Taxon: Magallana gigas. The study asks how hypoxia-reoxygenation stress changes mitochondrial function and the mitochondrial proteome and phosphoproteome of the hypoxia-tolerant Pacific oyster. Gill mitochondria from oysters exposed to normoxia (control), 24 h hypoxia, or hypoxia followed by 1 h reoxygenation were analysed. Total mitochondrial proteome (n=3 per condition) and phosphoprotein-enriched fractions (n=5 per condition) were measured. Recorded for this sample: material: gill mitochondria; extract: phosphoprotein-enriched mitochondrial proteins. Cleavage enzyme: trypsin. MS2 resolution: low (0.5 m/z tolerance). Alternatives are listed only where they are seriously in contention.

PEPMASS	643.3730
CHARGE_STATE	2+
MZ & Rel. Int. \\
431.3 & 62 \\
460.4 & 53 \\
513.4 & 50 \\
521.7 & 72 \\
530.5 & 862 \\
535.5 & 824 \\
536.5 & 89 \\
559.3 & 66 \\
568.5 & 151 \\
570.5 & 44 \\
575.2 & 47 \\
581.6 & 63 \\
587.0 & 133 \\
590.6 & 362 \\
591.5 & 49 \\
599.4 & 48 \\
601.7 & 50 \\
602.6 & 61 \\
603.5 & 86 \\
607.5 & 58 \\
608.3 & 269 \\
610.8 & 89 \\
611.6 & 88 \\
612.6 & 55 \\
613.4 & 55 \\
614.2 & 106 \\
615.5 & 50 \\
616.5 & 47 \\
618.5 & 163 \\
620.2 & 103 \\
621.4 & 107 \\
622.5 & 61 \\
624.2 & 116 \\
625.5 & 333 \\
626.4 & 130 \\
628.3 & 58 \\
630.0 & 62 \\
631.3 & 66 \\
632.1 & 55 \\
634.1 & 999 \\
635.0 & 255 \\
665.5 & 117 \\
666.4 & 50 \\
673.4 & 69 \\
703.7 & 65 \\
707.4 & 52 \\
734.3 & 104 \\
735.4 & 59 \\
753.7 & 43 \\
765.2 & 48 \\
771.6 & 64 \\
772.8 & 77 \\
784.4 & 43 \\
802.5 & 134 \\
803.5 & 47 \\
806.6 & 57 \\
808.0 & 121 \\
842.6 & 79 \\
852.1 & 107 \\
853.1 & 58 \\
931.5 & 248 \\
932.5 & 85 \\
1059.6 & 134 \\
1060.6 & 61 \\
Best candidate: LIKEENVEALK
Reliability: confident
Other contenders: none
Mods: none | Formula: C57H100N14O19 | Error: +2.0 ppm | Matched intensity: 36% | Cleavages seen: 7 of 10 | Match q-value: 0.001 | Precursor neutral mass: 1284.731 Da | Order not fixed by the main ion series: E8-K11
Fragment ions:
460.4,y4
530.5,y9^2
559.3,y5
587.0,y10^2
613.4,b5
634.1,precursor-18^2
673.4,y6
784.4,y7-18
802.5,y7
803.5,y7+i
931.5,y8
932.5,y8+i
1059.6,y9
1060.6,y9+i